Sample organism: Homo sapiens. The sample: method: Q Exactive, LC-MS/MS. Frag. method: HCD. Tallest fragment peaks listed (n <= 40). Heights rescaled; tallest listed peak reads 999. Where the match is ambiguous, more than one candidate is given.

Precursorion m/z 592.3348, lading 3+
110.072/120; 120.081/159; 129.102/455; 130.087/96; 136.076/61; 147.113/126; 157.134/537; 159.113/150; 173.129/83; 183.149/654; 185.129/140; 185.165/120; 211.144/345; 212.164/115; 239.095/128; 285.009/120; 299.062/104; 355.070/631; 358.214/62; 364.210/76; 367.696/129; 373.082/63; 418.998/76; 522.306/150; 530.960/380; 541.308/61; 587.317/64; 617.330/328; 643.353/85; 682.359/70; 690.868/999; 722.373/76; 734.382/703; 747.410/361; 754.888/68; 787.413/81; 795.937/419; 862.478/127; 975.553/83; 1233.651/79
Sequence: AIPLFGNSLKPDSLRF, very high
Molecular formula: C83H131N21O22 | Calculated mass: 1773.9778 Da | Cleavages seen: 8 of 15 | Observed mass: 1773.983 Da
Peak labels:
- 120.081: Imm-F
- 157.134: a(2)
- 183.149: internal IP-28
- 185.129: b(2)
- 211.144: internal IP
- 358.214: internal PLF
- 367.696: y(6)(2+)
- 522.306: y(4)
- 530.960: y(14)(3+)
- 617.330: y(11)(2+)
- 682.359: y(12)-17(2+)
- 690.868: y(12)(2+)
- 734.382: y(6)
- 747.410: y(13)(2+)
- 787.413: y(14)-17(2+)
- 795.937: y(14)(2+)
- 862.478: y(7)
- 975.553: y(8)
- 1233.651: y(11)